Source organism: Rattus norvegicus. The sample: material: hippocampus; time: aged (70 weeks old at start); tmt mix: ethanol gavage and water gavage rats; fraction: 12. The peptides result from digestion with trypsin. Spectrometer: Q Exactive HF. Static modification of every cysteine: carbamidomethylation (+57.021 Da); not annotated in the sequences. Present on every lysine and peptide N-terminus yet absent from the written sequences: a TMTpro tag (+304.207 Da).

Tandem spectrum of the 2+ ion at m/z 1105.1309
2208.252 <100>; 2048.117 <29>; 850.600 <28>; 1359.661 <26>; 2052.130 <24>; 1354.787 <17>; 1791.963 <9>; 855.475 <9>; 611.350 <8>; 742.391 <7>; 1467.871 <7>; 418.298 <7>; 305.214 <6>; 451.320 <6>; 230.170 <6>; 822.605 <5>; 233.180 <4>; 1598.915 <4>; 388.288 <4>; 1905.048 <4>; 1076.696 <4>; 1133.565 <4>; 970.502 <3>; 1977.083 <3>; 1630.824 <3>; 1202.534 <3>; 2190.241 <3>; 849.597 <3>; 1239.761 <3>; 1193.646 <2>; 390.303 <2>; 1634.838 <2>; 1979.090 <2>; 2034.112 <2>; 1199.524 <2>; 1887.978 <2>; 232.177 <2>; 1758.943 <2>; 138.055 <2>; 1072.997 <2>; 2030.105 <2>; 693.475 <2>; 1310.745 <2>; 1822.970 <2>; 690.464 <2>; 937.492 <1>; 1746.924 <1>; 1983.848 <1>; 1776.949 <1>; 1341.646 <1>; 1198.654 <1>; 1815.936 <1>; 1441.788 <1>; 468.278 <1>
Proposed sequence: LKPEYDIMCK - confident
Modified residues: only the fixed ones
Chemical formula: C81[13C]21H168N16[15N]6O26S2
Theoretical neutral mass: 2208.2468 Da
Mass error: +0.2 ppm
Intensity explained: 41%
Observed mass: 2208.247 Da
Fragment matches:
2208.252 <100> none; 2048.117 <29> none; 850.600 <28> b2; 1359.661 <26> y8; 2052.130 <24> none; 1354.787 <17> b6; 1791.963 <9> y9; 855.475 <9> y4; 611.350 <8> y2; 742.391 <7> y3; 1467.871 <7> b7; 418.298 <7> b1; 305.214 <6> intact tag; 451.320 <6> y1; 230.170 <6> none; 822.605 <5> a2; 233.180 <4> none; 1598.915 <4> b8; 388.288 <4> none; 1905.048 <4> none; 1076.696 <4> b4; 1133.565 <4> y6; 970.502 <3> y5; 1977.083 <3> none; 1630.824 <3> none; 1202.534 <3> none; 2190.241 <3> none; 849.597 <3> none; 1239.761 <3> b5; 1193.646 <2> none; 390.303 <2> a1; 1634.838 <2> none; 1979.090 <2> none; 2034.112 <2> none; 1199.524 <2> none; 1887.978 <2> none; 232.177 <2> none; 1758.943 <2> b9; 138.055 <2> none; 1072.997 <2> none; 2030.105 <2> none; 693.475 <2> none; 1310.745 <2> none; 1822.970 <2> none; 690.464 <2> none; 937.492 <1> none; 1746.924 <1> none; 1983.848 <1> none; 1776.949 <1> none; 1341.646 <1> y8-18; 1198.654 <1> none; 1815.936 <1> none; 1441.788 <1> none; 468.278 <1> none